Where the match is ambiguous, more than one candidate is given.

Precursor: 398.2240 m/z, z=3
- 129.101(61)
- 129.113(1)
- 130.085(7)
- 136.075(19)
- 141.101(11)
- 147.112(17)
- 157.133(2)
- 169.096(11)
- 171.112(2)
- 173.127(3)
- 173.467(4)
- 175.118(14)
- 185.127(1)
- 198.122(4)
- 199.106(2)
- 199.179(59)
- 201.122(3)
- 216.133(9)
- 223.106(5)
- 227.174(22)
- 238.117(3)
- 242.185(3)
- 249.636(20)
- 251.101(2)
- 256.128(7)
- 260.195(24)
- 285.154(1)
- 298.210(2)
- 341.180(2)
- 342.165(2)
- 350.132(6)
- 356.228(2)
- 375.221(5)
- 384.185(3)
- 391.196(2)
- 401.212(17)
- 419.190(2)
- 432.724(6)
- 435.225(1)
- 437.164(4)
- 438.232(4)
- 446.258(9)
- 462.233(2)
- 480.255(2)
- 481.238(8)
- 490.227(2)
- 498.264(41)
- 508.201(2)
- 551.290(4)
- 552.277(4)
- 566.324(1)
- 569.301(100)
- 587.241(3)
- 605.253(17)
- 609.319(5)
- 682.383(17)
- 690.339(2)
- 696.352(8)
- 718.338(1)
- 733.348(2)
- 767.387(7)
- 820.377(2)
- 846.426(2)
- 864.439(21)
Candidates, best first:
1) LSKPASYADIK, secure
Modified residues: none
Elemental formula: C54H89N13O17
Mass error: +0.2 ppm
Matched intensity: 41%
Cleavages seen: 9 of 10
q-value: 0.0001
Precursor neutral mass: 1191.650 Da
Fragment assignments:
- 129.101(61) <y1-H2O>
- 129.113(1) <none>
- 130.085(7) <y1-NH3>
- 136.075(19) <immonium Y>
- 141.101(11) <none>
- 147.112(17) <y1>
- 157.133(2) <none>
- 169.096(11) <none>
- 171.112(2) <none>
- 173.127(3) <a2>
- 173.467(4) <none>
- 175.118(14) <none>
- 185.127(1) <none>
- 198.122(4) <none>
- 199.106(2) <none>
- 199.179(59) <none>
- 201.122(3) <b2>
- 216.133(9) <none>
- 223.106(5) <none>
- 227.174(22) <none>
- 238.117(3) <int. PAS-H2O>
- 242.185(3) <y2-H2O>
- 249.636(20) <none>
- 251.101(2) <none>
- 256.128(7) <int. PAS>
- 260.195(24) <y2>
- 285.154(1) <none>
- 298.210(2) <none>
- 341.180(2) <none>
- 342.165(2) <none>
- 350.132(6) <int. YAD>
- 356.228(2) <none>
- 375.221(5) <y3>
- 384.185(3) <none>
- 391.196(2) <none>
- 401.212(17) <b8-NH3(2+)>
- 419.190(2) <int. PASY>
- 432.724(6) <y8(2+)>
- 435.225(1) <none>
- 437.164(4) <int. SYAD>
- 438.232(4) <none>
- 446.258(9) <y4>
- 462.233(2) <none>
- 480.255(2) <none>
- 481.238(8) <none>
- 490.227(2) <int. PASYA>
- 498.264(41) <none>
- 508.201(2) <none>
- 551.290(4) <none>
- 552.277(4) <none>
- 566.324(1) <b6-H2O>
- 569.301(100) <none>
- 587.241(3) <none>
- 605.253(17) <int. PASYAD>
- 609.319(5) <y5>
- 682.383(17) <none>
- 690.339(2) <none>
- 696.352(8) <y6>
- 718.338(1) <none>
- 733.348(2) <none>
- 767.387(7) <y7>
- 820.377(2) <none>
- 846.426(2) <y8-H2O>
- 864.439(21) <y8>
Probable co-eluting peptide: IIAPPER (2+, m/z 398.24): y1 175.118 | b2 227.174 | b3 298.210 | y4 498.264 | y5 569.301 | y6 682.383

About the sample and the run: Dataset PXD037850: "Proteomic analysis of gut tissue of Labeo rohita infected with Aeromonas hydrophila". The sample was prepared from Labeo rohita. Conditions of this sample: material: intestine tissue; treatment: vehicle (PBS injection); time: 48 hours post infection. Peptides were generated by digestion with trypsin. Mass spectrometer Orbitrap Fusion, fragmentation HCD.